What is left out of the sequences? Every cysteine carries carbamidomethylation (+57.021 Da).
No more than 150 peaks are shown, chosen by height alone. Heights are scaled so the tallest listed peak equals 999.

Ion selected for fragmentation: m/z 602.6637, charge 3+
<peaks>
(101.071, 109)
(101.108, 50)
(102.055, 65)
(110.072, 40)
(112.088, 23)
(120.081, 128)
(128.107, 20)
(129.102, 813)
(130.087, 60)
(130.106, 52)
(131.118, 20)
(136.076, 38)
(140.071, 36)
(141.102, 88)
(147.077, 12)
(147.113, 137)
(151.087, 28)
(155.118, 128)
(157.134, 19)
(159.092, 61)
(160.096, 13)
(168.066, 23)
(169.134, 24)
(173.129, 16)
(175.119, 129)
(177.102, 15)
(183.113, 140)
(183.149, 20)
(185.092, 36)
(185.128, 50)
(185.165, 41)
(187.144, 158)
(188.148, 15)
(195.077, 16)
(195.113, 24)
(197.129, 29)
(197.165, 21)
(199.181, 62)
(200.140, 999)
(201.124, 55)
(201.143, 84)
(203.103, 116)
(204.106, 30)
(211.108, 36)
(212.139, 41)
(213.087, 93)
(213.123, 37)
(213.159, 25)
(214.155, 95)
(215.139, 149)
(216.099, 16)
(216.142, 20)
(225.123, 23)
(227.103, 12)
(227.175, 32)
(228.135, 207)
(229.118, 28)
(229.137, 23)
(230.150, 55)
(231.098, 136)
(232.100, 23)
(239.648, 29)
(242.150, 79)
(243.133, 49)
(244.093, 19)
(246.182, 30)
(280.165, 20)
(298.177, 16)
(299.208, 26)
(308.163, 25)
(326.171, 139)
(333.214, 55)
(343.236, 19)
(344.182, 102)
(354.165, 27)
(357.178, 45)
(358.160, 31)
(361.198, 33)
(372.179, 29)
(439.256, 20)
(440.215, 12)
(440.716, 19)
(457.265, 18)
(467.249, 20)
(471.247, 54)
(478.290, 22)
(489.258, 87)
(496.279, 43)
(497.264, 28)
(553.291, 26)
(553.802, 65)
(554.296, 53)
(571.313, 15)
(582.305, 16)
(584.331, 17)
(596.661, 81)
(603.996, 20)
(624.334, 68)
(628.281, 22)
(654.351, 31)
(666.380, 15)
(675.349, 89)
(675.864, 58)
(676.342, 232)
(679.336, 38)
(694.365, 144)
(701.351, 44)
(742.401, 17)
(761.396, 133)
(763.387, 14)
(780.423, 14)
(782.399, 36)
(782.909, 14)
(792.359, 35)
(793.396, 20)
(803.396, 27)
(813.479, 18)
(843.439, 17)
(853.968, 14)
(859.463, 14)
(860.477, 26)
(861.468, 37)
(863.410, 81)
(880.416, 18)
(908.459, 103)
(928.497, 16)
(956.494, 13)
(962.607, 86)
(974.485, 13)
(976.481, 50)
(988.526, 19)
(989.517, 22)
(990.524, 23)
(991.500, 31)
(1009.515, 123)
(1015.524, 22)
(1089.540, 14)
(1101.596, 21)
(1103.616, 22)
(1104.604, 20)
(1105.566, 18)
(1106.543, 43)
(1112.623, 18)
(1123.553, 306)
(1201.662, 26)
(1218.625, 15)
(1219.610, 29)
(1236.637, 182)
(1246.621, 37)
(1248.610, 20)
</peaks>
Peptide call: KTIVEELLADSEFRR, fairly high, 90%
Molecular formula: C79H132N22O26 | Monoisotopic mass: 1804.9683 Da | Mass error: +0.5 ppm | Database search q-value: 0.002 | Measured neutral mass: 1804.969 Da | Stretches of unproven order: K1-T2, V4-E6, A9-D10, S11-E12, F13-R14
Identified fragments:
- a1, 101.11
- E immonium, 102.06
- R-NH3 immonium, 112.09
- F immonium, 120.08
- y1, 175.12
- b2-H2O, 212.14
- b2-NH3, 213.12
- b2, 230.15
- y3 2+, 239.65
- b3, 343.24
- y7 2+, 440.72
- y3, 478.29
- y8 2+, 497.26
- y9 2+, 553.80
- parent-H2O 3+, 596.66
- y5, 694.37
- y6-NH3, 792.36
- b7, 813.48
- y7-NH3, 863.41
- y8-NH3, 976.48
- b10, 1112.62
- y10-NH3, 1218.63

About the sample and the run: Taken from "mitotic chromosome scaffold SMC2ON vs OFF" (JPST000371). The sample under study is from Gallus gallus. Experimental condition: material: mitotic chromosome scaffold; silac mix: SMC2 on versus SMC2 off. The proteins underwent trypsin digestion. The spectra were recorded on LTQ Orbitrap Velos.